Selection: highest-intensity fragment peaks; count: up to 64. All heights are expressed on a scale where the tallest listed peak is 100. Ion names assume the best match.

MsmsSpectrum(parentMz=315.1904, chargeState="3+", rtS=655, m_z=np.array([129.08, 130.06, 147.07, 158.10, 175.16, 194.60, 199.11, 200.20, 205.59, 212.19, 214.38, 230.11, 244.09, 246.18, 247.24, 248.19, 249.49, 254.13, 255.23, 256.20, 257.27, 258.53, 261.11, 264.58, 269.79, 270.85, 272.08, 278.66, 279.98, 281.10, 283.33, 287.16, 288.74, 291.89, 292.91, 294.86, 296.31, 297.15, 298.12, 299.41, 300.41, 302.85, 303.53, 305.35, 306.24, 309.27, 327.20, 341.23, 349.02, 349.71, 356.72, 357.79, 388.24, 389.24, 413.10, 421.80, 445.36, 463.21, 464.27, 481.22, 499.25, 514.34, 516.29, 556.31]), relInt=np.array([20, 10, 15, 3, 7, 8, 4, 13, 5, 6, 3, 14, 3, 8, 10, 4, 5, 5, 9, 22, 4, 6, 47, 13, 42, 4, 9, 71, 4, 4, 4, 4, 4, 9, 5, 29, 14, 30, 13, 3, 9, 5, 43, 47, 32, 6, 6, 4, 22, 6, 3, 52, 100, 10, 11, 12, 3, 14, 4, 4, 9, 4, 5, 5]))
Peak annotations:
147.07  y1
246.18  y2
388.24  y4
194.60  y4^2+
516.29  y5
357.79  y7^2+
421.80  y8^2+
230.11  b2
327.20  b3
556.31  b5
278.66  b5^2+
129.08  y1-H2O
269.79  b5-H2O^2+
305.35  b6-H2O^2+
389.24  y4 iso1
Suggested sequence: TKPTQAAVK
ID confidence: 0.99
PTMs: none
Mass error: -0.5 ppm
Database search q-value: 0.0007
Species: Butyrivibrio fibrisolvens

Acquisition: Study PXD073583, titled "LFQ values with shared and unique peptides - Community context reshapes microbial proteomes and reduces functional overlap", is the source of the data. The protease here was trypsin. Fragmentation: CID. Low-resolution MS/MS; allow 0.5 m/z on fragment masses.